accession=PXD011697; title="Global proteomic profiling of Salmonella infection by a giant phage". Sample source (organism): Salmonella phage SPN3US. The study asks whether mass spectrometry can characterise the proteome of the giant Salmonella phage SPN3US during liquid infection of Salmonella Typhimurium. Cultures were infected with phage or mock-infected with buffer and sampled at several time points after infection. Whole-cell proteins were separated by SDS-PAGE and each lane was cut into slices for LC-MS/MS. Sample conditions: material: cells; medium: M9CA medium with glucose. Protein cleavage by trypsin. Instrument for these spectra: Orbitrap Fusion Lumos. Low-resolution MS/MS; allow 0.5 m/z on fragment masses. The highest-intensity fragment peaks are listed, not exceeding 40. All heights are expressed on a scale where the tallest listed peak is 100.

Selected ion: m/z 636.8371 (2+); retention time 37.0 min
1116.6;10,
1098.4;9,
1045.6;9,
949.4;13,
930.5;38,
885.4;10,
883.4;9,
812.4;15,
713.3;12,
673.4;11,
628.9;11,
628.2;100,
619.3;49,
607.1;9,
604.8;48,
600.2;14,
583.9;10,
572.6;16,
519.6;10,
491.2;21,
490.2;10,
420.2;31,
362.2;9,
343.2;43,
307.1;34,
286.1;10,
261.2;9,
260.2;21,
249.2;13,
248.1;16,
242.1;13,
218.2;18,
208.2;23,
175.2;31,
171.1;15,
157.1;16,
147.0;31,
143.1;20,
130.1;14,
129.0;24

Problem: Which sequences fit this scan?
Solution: {"RADAGEIVASQR": "99%"}

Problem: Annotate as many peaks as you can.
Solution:
mz,ion
175.2,y1
673.4,y6
930.5,y9
1045.6,y10
1116.6,y11
343.2,b3
600.2,b6
713.3,b7
812.4,b8
883.4,b9
157.1,y1-H2O
286.1,y2-NH3
129.0,a1
628.2,parent-H2O 2+

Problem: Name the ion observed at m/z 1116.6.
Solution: The peak at m/z 1116.6 comes from y11, that is, the last 11 residues (ADAGEIVASQR), charge 1+.

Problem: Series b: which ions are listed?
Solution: b3, b6, b7, b8 and b9.